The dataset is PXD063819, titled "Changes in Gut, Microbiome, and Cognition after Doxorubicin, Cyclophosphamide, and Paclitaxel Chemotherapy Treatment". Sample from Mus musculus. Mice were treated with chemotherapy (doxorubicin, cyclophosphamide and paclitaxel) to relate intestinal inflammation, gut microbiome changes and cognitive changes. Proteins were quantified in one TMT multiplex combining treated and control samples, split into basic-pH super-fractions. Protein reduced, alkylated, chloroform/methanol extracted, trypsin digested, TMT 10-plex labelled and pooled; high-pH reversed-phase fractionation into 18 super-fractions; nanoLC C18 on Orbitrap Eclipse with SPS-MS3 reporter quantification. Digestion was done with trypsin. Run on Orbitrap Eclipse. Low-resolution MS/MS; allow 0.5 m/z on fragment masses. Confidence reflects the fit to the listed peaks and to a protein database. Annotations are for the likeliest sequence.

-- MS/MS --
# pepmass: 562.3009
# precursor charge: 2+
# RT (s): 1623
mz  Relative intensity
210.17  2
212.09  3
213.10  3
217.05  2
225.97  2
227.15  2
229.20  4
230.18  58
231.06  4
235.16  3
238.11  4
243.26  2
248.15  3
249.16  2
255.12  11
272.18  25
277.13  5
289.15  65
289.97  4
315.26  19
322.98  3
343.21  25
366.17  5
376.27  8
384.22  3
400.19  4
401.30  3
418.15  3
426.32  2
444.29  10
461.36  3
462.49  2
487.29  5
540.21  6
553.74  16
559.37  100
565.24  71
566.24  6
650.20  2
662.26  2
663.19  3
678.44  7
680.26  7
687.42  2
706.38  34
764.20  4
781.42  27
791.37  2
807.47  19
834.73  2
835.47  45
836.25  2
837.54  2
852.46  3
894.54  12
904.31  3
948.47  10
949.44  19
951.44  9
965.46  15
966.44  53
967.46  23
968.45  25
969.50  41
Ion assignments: y2 (289.15) | y3 (418.15) | y4 (565.24) | y5 (680.26) | y6 (781.42) | b1 (343.21) | b2 (444.29) | b3 (559.37) | b4 (706.38) | b5 (835.47) | b6 (949.44) | y2-NH3 (272.18) | y3-H2O (400.19) | y5-H2O (662.26) | y5-NH3 (663.19) | b2-H2O (426.32) | a1 (315.26) | a4 (678.44) | a5 (807.47) | y4 isotope (566.24)
Top candidate: (tmt)-ITDFENR (prob. 99%)
Modifications: a TMT 6/10/11-plex tag on the N-terminus; Precursor mass error: +0.0 ppm; Backbone bonds with an ion: 6 of 6; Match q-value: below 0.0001; Taxon: Mus musculus; Neutral mass: 1122.587 Da; Order not shown by the fragments: none